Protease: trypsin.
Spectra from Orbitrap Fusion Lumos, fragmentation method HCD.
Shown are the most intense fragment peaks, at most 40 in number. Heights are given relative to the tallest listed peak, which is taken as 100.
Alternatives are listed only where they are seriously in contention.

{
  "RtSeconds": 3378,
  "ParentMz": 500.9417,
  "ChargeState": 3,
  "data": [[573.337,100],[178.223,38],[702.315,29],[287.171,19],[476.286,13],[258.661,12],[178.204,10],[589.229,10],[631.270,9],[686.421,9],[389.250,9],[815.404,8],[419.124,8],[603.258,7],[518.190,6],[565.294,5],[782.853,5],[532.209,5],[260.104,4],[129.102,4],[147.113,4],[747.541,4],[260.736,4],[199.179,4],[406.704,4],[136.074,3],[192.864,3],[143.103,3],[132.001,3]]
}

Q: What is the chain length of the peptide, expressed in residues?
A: 12 residues long.

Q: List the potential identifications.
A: VC(+57.02)EEIAIIPSK(+114.04)K
Match confidence: 99%

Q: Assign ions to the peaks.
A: 147.113 -> y1 | 389.250 -> y2 | 476.286 -> y3 | 573.337 -> y4 | 287.171 -> y4++ | 686.421 -> y5 | 260.104 -> b2 | 518.190 -> b4 | 631.270 -> b5 | 702.315 -> b6 | 815.404 -> b7 | 129.102 -> y1-H2O | 419.124 -> internal-C(+57.02)EE | 532.209 -> internal-C(+57.02)EEI

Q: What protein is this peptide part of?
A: Small ribosomal subunit protein eS17 (RPS17, P08708), residues 34 to 45.